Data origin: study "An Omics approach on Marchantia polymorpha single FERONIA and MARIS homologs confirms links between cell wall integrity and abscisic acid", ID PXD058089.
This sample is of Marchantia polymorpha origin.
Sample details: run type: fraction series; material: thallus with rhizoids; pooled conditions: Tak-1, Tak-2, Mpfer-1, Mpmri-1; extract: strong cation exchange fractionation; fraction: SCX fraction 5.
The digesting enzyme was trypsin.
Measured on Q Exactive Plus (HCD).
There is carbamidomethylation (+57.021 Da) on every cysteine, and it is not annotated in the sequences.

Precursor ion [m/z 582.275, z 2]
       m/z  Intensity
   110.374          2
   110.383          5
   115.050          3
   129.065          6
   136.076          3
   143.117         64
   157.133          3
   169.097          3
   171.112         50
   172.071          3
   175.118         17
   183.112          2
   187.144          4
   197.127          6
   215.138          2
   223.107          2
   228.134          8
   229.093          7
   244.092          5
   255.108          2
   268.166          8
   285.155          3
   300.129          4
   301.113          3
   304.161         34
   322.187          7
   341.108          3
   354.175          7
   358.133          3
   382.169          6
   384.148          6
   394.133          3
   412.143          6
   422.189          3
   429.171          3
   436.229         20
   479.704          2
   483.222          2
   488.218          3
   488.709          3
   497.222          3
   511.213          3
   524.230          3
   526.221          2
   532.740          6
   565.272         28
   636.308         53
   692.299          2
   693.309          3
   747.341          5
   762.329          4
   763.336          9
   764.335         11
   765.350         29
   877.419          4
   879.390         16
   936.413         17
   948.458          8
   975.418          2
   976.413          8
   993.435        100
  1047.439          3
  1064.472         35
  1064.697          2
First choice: VAGGNEAENFR, probability 0.99
Mods: none
Chemical formula: C48H74N16O18
Monoisotopic mass: 1162.5367 Da
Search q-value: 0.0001
Protein's organism: Marchantia polymorpha
Neutral mass: 1162.535 Da
Explained peaks: 115.050 (internal GG) | 129.065 (internal AG) | 143.117 (a2+) | 171.112 (b2+) | 172.071 (internal GN) | 175.118 (y1+) | 228.134 (b3+) | 229.093 (internal GGN) | 244.092 (internal NE) | 285.155 (b4+) | 300.129 (internal AGGN) | 301.113 (internal GNE) | 322.187 (y2+) | 358.133 (internal GGNE) | 382.169 (b5-NH3+) | 436.229 (y3+) | 488.218 (y9-H2O++) | 488.709 (y9-NH3++) | 497.222 (y9++) | 511.213 (b6-NH3+) | 524.230 (y10-NH3++) | 532.740 (y10++) | 565.272 (y4+) | 636.308 (y5+) | 747.341 (y6-H2O+) | 765.350 (y6+) | 879.390 (y7+) | 936.413 (y8+) | 975.418 (y9-H2O+) | 976.413 (y9-NH3+) | 993.435 (y9+) | 1047.439 (y10-NH3+) | 1064.472 (y10+)